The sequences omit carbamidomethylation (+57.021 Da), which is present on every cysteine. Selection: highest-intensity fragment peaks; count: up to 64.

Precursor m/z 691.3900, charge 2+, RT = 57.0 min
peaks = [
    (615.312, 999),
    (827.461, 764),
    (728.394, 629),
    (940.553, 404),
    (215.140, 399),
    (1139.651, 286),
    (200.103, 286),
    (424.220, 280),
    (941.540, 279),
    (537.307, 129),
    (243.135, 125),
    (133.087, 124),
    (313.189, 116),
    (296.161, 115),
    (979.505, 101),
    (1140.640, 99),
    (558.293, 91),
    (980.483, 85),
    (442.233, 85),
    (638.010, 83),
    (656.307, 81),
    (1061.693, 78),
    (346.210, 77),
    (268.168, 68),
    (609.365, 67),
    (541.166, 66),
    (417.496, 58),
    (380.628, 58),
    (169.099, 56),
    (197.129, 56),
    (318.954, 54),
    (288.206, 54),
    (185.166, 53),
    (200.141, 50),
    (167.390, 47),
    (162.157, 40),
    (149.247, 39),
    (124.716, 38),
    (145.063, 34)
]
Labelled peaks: 200.103 -> int. AQ, 215.140 -> a2, 243.135 -> b2, 268.168 -> int. LGP, 296.161 -> b3-H2O, 313.189 -> int. IAQ, 346.210 -> y3, 424.220 -> b4-H2O, 442.233 -> b4, 537.307 -> b5-H2O, 558.293 -> y5, 615.312 -> y6, 728.394 -> y7, 827.461 -> y8, 940.553 -> y9, 1139.651 -> y11
ID: EIAQIVLGPDAQK - 99%
Modified residues: none; Elemental formula: C61H104N16O20; Precursor error: +3.0 ppm; Explained intensity: 74%; Cleavages seen: 7 of 12; Neutral mass: 1380.765 Da; Order not fixed by the main ion series: E1-I2, A3-Q4, P9-D10, A11-K13

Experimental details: Organism of origin: Homo sapiens. Fragmentation method: HCD.